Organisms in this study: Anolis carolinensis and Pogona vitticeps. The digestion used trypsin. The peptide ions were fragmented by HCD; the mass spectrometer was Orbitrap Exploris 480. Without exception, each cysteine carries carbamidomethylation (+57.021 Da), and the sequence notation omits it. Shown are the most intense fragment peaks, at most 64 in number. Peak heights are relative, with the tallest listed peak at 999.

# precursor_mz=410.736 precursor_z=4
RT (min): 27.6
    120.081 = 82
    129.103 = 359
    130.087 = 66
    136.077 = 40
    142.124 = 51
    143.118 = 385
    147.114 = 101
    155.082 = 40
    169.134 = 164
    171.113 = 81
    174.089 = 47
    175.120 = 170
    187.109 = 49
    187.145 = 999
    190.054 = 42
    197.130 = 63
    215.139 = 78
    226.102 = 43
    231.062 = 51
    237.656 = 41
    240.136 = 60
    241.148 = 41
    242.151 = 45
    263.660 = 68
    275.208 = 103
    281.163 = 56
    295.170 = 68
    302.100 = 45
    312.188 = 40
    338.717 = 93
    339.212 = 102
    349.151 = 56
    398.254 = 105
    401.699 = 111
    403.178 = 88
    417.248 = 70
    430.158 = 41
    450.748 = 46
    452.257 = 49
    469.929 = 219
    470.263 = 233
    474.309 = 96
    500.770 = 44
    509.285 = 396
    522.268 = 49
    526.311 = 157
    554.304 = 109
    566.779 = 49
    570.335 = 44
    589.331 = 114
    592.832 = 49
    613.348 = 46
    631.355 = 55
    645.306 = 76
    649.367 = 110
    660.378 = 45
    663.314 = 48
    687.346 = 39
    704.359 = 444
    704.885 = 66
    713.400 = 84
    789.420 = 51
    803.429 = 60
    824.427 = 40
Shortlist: {"TIQLRQPVDDAQKK": "99%"}
Modified residues: none; Elemental formula: C70H122N22O23; Theoretical neutral mass: 1638.9053 Da; Bonds covered: 10 of 13; From protein: Collagen alpha-3(VI) chain isoform X2 (COL6A3, A0A6J0UD58); Taxon: Pogona vitticeps; Stretches of unproven order: T1-I2, R5-Q6, A11-Q12
Peak labels: y1-H2O at 129.10, y1-NH3 at 130.09, y1 at 147.11, a2 at 187.15, b2-H2O at 197.13, b2 at 215.14, y4²⁺ at 237.66, y2 at 275.21, y5²⁺ at 295.17, int. DDA at 302.10, int. QLR at 398.25, int. DDAQ at 430.16, y8²⁺ at 450.75, y4 at 474.31, int. QLRQ at 526.31, y5 at 589.33, y10²⁺ at 592.83, y11²⁺ at 649.37, y6 at 704.36, y12-NH3²⁺ at 704.89, y12²⁺ at 713.40, y7 at 803.43